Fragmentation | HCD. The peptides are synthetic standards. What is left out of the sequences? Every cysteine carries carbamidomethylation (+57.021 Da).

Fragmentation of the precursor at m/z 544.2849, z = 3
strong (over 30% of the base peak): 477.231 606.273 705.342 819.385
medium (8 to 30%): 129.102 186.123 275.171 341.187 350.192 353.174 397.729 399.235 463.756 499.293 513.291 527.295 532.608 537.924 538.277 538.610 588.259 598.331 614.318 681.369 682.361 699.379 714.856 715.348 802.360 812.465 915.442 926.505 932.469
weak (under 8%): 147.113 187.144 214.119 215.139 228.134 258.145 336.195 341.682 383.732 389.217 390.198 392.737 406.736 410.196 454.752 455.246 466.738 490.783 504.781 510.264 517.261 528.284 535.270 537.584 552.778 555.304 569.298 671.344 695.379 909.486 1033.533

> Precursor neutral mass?
Take the m/z, subtract 1.00728, multiply what remains by 3, and you get 1629.833 Da.

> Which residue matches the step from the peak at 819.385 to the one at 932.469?
Here the gap is 113.084, a match for leucine or isoleucine (L/I) with its residue mass of 113.084.

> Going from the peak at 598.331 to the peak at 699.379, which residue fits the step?
The residue matching the gap of 101.048 is threonine (T), residue mass 101.048.

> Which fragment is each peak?
147.113 y1, 275.171 y2, 390.198 y3, 477.231 y4, 606.273 y5, 705.342 y6, 353.174 y6++, 819.385 y7, 410.196 y7++, 932.469 y8, 466.738 y8++, 517.261 y9++, 552.778 y10++, 186.123 b2, 399.235 b4, 527.295 b5, 598.331 b6, 699.379 b7, 350.192 b7++, 812.465 b8, 406.736 b8++, 926.505 b9, 463.756 b9++, 513.291 b10++, 129.102 y1-H2O, 258.145 y2-NH3, 588.259 y5-H2O, 802.360 y7-NH3, 915.442 y8-NH3, 714.856 y13-NH3++, 510.264 b5-NH3, 681.369 b7-H2O, 341.187 b7-H2O++, 341.682 b7-NH3++, 397.729 b8-H2O++, 909.486 b9-NH3, 454.752 b9-H2O++, 455.246 b9-NH3++, 504.781 b10-NH3++, 569.298 b11-NH3++, 538.277 precursor-H2O+++, 538.610 precursor-NH3+++, 187.144 int(TL-CO), 214.119 int(NV), 215.139 int(TL), 228.134 int(VQ)

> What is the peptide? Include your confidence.
GKNVQATLNVESDQK
Probability correct: 99%